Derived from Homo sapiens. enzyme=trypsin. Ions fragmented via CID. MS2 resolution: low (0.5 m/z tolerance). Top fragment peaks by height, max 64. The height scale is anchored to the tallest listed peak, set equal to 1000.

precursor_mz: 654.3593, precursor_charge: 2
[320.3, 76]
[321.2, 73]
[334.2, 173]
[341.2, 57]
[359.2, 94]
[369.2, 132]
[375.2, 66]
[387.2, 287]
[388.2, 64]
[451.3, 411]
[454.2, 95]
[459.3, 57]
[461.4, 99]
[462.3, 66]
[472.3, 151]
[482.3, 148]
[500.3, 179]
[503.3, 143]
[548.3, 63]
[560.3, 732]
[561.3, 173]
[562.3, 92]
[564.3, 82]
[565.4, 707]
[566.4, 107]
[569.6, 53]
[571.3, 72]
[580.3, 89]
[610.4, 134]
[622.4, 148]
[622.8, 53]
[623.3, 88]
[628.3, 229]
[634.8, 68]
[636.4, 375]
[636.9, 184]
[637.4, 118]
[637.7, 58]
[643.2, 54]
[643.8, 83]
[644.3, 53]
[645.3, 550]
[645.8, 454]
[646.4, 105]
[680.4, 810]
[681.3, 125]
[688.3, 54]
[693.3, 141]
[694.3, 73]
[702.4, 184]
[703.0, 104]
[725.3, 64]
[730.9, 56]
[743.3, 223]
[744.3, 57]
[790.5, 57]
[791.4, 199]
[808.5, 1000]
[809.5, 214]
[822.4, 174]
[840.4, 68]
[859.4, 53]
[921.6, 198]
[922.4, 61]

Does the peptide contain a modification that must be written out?
Yes, the following: a TMTpro tag on K9.

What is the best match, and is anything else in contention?
IGTDIQDNK[TMTpro] [very high]

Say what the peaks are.
y1 = 451.3, y2 = 565.4, y3 = 680.4, y4 = 808.5, y5 = 921.6, y5++ = 461.4, b4 = 387.2, b5 = 500.3, b6 = 628.3, b7 = 743.3, y2-NH3 = 548.3, y4-H2O = 790.5, y4-NH3 = 791.4, b4-H2O = 369.2, b5-H2O = 482.3, b6-H2O = 610.4, b7-H2O = 725.3, b8-NH3 = 840.4, a4 = 359.2, a5 = 472.3, precursor-H2O++ = 645.3, b4 13C = 388.2, y2 13C = 566.4, y3 13C = 681.3, b7 13C = 744.3, y4 13C = 809.5, y5 13C = 922.4

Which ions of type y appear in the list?
y1, y2, y3, y4 and y5.

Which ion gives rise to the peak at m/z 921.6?
m/z 921.6 corresponds to y5, i.e. the last 5 residues (IQDNK), charge 1+.